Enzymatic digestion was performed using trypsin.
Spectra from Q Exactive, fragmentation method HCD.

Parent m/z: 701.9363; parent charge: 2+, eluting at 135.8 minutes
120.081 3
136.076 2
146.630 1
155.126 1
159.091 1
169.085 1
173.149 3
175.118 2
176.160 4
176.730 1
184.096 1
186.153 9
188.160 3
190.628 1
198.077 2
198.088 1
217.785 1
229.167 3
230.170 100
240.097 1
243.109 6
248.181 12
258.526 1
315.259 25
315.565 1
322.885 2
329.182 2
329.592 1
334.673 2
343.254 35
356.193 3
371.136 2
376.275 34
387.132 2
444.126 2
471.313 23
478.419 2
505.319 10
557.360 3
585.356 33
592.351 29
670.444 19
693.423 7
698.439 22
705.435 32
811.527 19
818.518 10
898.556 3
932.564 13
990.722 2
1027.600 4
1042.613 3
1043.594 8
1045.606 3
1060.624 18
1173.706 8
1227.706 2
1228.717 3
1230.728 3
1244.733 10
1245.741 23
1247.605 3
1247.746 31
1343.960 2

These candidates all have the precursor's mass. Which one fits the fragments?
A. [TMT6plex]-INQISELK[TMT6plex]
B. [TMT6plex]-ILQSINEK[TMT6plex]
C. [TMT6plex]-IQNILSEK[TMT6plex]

C ([TMT6plex]-IQNILSEK[TMT6plex]).

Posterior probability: 0.99
Assigned peaks: intact tag 230.170 | b_1 343.254 | y_1 376.275 | b_3 585.356 | y_4 705.435 | y_3 592.351 | a_1 315.259 | b_2 471.313 | b_4 698.439 | a_4 670.444 | b_5 811.527 | y_7 1060.624 | y_6 932.564 | y_2 505.319 | y_5 818.518 | y_7-NH3 1043.594 | prec-NH3²⁺ 693.423 | internal-QN 243.109 | b_7 1027.600 | a_3 557.360 | b_6 898.556 | internal-QNI 356.193 | y_7-H2O 1042.613